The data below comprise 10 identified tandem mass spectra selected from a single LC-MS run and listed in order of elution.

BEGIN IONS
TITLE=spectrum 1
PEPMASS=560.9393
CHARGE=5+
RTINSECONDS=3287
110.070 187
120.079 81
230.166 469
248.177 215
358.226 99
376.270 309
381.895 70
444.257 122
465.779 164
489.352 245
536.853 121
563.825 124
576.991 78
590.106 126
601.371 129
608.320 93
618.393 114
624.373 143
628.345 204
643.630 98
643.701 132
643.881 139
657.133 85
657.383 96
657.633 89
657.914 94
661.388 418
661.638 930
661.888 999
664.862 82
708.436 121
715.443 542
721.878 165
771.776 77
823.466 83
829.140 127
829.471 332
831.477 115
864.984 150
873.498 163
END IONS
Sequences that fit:
1) [+229.1629]-VDK[+229.1629]EGRELTLEK[+229.1629]PELK[+229.1629], near certain
Precursor error: -10.0 ppm; Bond coverage: 11 of 15; Taxon: Mus musculus
Identified fragments:
ion	m/z
y1 +K[+229.1629]	376.27
y2 +L	489.35
y3 +E	618.39
y4 +P	715.44
y4²⁺	358.23
y5²⁺ +K[+229.1629]	536.85
y6²⁺ +E	601.37
y7²⁺ +L	657.91
y8²⁺ +T	708.44
y12³⁺	624.37
b2 +[+229.1629]-VD	444.26
b4²⁺ +K[+229.1629]E	465.78
b6³⁺ +GR	381.90
b11²⁺	864.98
b11³⁺	576.99
b6-NH3²⁺	563.83
b7-NH3²⁺	628.35
whole tag	230.17

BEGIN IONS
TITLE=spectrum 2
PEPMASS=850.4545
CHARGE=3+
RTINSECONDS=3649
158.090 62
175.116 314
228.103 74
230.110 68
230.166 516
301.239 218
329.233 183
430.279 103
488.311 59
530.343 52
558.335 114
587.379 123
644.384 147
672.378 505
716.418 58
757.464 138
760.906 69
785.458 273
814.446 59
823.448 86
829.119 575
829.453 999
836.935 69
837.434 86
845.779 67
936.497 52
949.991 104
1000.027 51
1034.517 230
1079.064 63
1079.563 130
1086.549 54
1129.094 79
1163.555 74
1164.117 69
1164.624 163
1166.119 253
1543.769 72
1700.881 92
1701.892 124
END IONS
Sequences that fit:
1) [+229.1629]-VTQNLPM[+15.9949]K[+229.1629]EGC[+57.0215]TEVSLLR, near certain
Precursor error: -13.4 ppm; Bond coverage: 12 of 17; Taxon: Mus musculus
Identified fragments:
ion	m/z
y1 +R	175.12
y4 +SLL	488.31
y5 +V	587.38
y6 +E	716.42
y9 +GC[+57.0215]T	1034.52
y10 +E	1163.56
y11²⁺ +K[+229.1629]	760.91
b1 +[+229.1629]-V	329.23
b2 +T	430.28
b3 +Q	558.34
b4 +N	672.38
b5 +L	785.46
y1-NH3	158.09
a1	301.24
a3	530.34
a4	644.38
a5	757.46
parent-CH4SO³⁺	829.12
whole tag	230.17
parent-CH4SO³⁺ M+1	829.45

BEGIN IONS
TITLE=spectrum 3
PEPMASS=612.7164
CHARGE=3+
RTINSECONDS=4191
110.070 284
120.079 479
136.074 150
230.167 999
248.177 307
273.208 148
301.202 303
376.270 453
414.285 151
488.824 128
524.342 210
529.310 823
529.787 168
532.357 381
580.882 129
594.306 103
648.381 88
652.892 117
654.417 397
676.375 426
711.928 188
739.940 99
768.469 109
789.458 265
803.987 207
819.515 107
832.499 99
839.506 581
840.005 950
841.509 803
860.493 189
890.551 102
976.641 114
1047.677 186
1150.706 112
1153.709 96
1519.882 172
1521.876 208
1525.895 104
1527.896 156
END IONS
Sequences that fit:
1) [+229.1629]-ALDFIASK[+229.1629]GVK[+229.1629], near certain
Precursor error: -11.7 ppm; Bond coverage: 8 of 10
Identified fragments:
ion	m/z
y1 +K[+229.1629]	376.27
y3 +GV	532.36
y5 +SK[+229.1629]	976.64
y5²⁺	488.82
y6 +A	1047.68
y6²⁺	524.34
y7²⁺ +I	580.88
y8²⁺ +F	654.42
y9²⁺ +D	711.93
y10²⁺ +L	768.47
b1 +[+229.1629]-A	301.20
b2 +L	414.29
b3 +D	529.31
b4 +F	676.38
b5 +I	789.46
b6 +A	860.49
b8²⁺ +SK[+229.1629]	652.89
a1	273.21
a4	648.38
a6	832.50
Imm-F	120.08
whole tag	230.17

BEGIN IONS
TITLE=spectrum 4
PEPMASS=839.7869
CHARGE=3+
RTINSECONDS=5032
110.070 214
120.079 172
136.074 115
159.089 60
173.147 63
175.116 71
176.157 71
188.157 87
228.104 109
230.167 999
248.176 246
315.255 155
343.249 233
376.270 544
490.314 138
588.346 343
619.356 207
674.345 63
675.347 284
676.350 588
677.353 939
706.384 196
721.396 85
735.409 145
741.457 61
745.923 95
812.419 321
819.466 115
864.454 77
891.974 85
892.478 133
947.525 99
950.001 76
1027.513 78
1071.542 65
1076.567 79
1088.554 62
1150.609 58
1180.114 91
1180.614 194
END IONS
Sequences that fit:
1) [+229.1629]-LFESIQEGK[+229.1629]YEFPDK[+229.1629], near certain
Precursor error: -15.2 ppm; Bond coverage: 12 of 14
Identified fragments:
ion	m/z
y1 +K[+229.1629]	376.27
y3 +PD	588.35
y4 +F	735.41
y5 +E	864.45
y6 +Y	1027.51
y8²⁺ +GK[+229.1629]	721.40
y12²⁺	950.00
b1 +[+229.1629]-L	343.25
b2 +F	490.31
b3 +E	619.36
b4 +S	706.38
b5 +I	819.47
b6 +Q	947.53
b7 +E	1076.57
b9²⁺ +GK[+229.1629]	745.92
b11²⁺ +YE	891.97
b14²⁺ +FPD	1071.54
a1	315.26
Imm-F	120.08
Imm-Y	136.07
whole tag	230.17
b11²⁺ M+1	892.48

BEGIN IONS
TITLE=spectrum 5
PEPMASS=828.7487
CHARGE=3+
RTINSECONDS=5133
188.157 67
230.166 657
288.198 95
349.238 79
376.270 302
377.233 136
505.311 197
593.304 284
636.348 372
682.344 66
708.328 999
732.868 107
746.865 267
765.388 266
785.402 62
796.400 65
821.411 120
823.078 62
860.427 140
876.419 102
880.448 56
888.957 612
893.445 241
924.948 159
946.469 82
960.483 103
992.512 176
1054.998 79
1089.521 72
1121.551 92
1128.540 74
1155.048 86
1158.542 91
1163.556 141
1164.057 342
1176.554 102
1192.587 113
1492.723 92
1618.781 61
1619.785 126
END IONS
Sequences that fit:
1) [+229.1629]-FTDDLRESVAEVQEMEK[+229.1629], near certain
Precursor error: -15.2 ppm; Bond coverage: 12 of 16; Taxon: Mus musculus
Identified fragments:
ion	m/z
y1 +K[+229.1629]	376.27
y2 +E	505.31
y3 +M	636.35
y4 +E	765.39
y5 +Q	893.45
y6 +V	992.51
y7 +E	1121.55
y8 +A	1192.59
y13²⁺	888.96
y14²⁺ +D	946.47
b1 +[+229.1629]-F	377.23
b3 +TD	593.30
b4 +D	708.33
b5 +L	821.41
b10²⁺	682.34
b11 +E	1492.72
b11²⁺	746.87
b12²⁺ +V	796.40
b13²⁺ +Q	860.43
b14²⁺ +E	924.95
y5-NH3	876.42
y13-NH3²⁺	880.45
b6-NH3	960.48
b7-NH3	1089.52
b8-NH3	1176.55
a1	349.24
parent-NH3³⁺	823.08
whole tag	230.17

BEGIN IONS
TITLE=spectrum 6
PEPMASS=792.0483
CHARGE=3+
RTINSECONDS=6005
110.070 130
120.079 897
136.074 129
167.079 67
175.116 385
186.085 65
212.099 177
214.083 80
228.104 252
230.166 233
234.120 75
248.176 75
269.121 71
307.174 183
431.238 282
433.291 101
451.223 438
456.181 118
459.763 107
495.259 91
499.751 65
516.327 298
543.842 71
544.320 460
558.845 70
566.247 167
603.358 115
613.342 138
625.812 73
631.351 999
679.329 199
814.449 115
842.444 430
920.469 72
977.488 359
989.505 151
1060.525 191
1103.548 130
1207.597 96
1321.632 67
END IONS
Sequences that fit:
1) [+229.1629]-SNISPNFNFM[+15.9949]GQLLDFER, near certain
Precursor error: -16.6 ppm; Bond coverage: 12 of 17
Identified fragments:
ion	m/z
y1 +R	175.12
y3 +FE	451.22
y4 +D	566.25
y5 +L	679.33
y7 +QL	920.47
y8 +G	977.49
b2 +[+229.1629]-SN	431.24
b3 +I	544.32
b4 +S	631.35
b6 +PN	842.44
b7 +F	989.51
b8 +N	1103.55
y9-CH4SO	1060.53
y10-CH4SO	1207.60
y11-CH4SO	1321.63
b4-H2O	613.34
a3	516.33
a4	603.36
a6	814.45
internal-GQ	186.09
internal-PN	212.10
Imm-F	120.08
whole tag	230.17

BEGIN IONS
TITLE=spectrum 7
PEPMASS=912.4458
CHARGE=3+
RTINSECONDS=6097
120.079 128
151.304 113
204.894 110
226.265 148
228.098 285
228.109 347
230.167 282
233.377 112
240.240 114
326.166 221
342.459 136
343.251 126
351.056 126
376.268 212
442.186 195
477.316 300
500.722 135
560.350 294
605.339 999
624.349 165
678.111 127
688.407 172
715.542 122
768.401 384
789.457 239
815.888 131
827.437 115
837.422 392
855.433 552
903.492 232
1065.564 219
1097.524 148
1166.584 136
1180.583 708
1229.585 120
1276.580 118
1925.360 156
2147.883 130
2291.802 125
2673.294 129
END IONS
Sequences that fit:
1) [+229.1629]-IFDYSPLDPTQDFNTQM[+15.9949]TK[+229.1629], very likely
Precursor error: -15.0 ppm; Bond coverage: 10 of 18; Taxon: Mus musculus
Identified fragments:
ion	m/z
y1 +K[+229.1629]	376.27
y2 +T	477.32
y3 +M[+15.9949]	624.35
y8	1229.59
b1 +[+229.1629]-I	343.25
b3 +FD	605.34
b4 +Y	768.40
b5 +S	855.43
b7 +PL	1065.56
b8 +D	1180.58
y3-CH4SO	560.35
y4-CH4SO	688.41
y5-CH4SO	789.46
y6-CH4SO	903.49
y7-NH3	1097.52
b5-H2O	837.42
a5	827.44
internal-PLD	326.17
internal-DPTQ	442.19
Imm-F	120.08
whole tag	230.17

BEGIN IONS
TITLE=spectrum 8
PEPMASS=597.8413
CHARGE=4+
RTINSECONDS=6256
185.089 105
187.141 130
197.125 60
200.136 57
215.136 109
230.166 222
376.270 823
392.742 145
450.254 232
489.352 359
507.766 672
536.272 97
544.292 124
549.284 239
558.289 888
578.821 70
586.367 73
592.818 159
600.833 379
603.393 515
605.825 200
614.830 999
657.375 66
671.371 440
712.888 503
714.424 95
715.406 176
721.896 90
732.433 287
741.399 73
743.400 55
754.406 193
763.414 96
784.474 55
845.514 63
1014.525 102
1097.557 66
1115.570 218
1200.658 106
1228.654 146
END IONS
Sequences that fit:
1) [+229.1629]-GRILDDDTIITTLENLK[+229.1629], near certain
Precursor error: -13.2 ppm; Bond coverage: 12 of 16; Taxon: Mus musculus
Identified fragments:
ion	m/z
y1 +K[+229.1629]	376.27
y2 +L	489.35
y3 +N	603.39
y4 +E	732.43
y5 +L	845.51
b5	784.47
b5²⁺	392.74
b6²⁺ +D	450.25
b7 +D	1014.53
b7²⁺	507.77
b8 +T	1115.57
b8²⁺	558.29
b9 +I	1228.65
b9²⁺	614.83
b10²⁺ +I	671.37
b11²⁺ +T	721.90
y3-NH3	586.37
y4-H2O	714.42
y4-NH3	715.41
b8-H2O	1097.56
b8-H2O²⁺	549.28
b9-H2O²⁺	605.83
b11-H2O²⁺	712.89
b12-H2O²⁺	763.41
a9	1200.66
internal-TI-CO	187.14
internal-TI-H2O	197.13
internal-TI	215.14
whole tag	230.17

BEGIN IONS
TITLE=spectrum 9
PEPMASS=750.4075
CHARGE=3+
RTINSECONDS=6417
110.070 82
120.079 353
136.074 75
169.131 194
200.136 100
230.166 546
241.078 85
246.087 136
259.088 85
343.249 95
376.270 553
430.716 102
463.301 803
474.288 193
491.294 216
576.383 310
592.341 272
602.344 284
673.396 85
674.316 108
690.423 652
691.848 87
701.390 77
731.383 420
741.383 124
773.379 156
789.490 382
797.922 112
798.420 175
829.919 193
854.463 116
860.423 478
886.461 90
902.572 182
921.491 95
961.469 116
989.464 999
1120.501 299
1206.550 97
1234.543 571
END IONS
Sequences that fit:
1) [+229.1629]-LMQEEEMNILVNLSK[+229.1629], near certain
Precursor error: -9.2 ppm; Bond coverage: 14 of 14; Taxon: Mus musculus
Identified fragments:
ion	m/z
y1 +K[+229.1629]	376.27
y2 +S	463.30
y3 +L	576.38
y4 +N	690.42
y5 +V	789.49
y6 +L	902.57
b1 +[+229.1629]-L	343.25
b2 +M	474.29
b3 +Q	602.34
b4 +E	731.38
b5 +E	860.42
b6 +E	989.46
b7 +M	1120.50
b8 +N	1234.54
y4-NH3	673.40
a6	961.47
a8	1206.55
internal-EE-H2O	241.08
internal-MN	246.09
internal-EE	259.09
whole tag	230.17

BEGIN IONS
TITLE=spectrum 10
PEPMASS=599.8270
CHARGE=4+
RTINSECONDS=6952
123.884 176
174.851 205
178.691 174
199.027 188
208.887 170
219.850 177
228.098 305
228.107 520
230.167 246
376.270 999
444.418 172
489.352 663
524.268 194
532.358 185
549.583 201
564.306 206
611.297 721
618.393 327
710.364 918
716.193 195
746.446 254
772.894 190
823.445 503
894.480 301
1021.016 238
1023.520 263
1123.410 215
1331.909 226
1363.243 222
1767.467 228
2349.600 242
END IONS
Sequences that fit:
1) [+229.1629]-YMSVIAELEQSGLGAELK[+229.1629], near certain
Precursor error: -11.9 ppm; Bond coverage: 10 of 17; Taxon: Mus musculus
Identified fragments:
ion	m/z
y1 +K[+229.1629]	376.27
y2 +L	489.35
y3 +E	618.39
y5 +GA	746.45
b2 +[+229.1629]-YM	524.27
b3 +S	611.30
b4 +V	710.36
b5 +I	823.45
b6 +A	894.48
b7 +E	1023.52
whole tag	230.17

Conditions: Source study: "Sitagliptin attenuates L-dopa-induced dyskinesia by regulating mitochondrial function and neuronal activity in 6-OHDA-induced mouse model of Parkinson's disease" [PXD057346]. The sample material stems from Mus musculus. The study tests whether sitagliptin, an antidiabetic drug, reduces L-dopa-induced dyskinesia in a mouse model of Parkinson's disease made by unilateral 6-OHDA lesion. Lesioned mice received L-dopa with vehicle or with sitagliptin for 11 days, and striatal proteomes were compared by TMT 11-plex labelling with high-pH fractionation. Striatal proteins digested on S-Trap with trypsin/LysC, TMT 11-plex labelled, pooled, high-pH reversed-phase fractionated into 24 fractions; nanoLC on C18 with Orbitrap Exploris 240 plus FAIMS Pro (CV -45/-60), HCD MS/MS. Digestion: trypsin. Instrument: Orbitrap Exploris 240; fragmentation: HCD.